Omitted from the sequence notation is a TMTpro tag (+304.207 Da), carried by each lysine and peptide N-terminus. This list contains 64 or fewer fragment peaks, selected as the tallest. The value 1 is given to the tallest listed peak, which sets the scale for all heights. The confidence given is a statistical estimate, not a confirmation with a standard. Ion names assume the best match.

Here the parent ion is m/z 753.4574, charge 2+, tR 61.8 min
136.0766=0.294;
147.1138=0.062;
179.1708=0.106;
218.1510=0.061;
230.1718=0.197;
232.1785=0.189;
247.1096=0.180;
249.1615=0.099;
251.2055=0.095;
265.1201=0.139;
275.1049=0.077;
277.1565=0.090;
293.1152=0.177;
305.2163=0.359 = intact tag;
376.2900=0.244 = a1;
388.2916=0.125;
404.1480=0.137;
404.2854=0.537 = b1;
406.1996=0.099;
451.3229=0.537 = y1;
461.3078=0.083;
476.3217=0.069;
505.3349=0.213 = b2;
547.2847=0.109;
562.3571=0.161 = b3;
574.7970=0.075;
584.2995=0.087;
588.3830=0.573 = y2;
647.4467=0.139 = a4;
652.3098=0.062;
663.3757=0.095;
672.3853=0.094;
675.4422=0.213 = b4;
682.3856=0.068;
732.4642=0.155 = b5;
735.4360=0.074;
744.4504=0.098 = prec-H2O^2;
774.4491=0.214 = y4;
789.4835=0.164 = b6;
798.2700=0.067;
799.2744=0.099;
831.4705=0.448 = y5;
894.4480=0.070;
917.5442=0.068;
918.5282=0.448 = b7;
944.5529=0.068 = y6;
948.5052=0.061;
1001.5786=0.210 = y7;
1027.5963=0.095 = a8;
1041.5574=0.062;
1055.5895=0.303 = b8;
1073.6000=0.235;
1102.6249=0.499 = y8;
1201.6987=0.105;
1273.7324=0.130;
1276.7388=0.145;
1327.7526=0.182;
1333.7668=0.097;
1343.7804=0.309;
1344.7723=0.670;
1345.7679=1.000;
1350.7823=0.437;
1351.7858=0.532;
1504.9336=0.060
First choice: VTGLGGEHK, probability 99%
Mods: only the fixed ones | Molecular formula: C54[13C]14H114N14[15N]4O19 | Bonds covered: 8 of 8 | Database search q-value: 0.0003 | Taxon: Mus musculus | Residues whose order the peaks leave open: none

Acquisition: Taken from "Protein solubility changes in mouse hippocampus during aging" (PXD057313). The biological material was derived from Mus musculus. The sample: run type: fraction series; material: hippocampus; fraction: 1. Digestion of the proteins employed trypsin. Fragmentation: HCD; instrument: Orbitrap Exploris 480.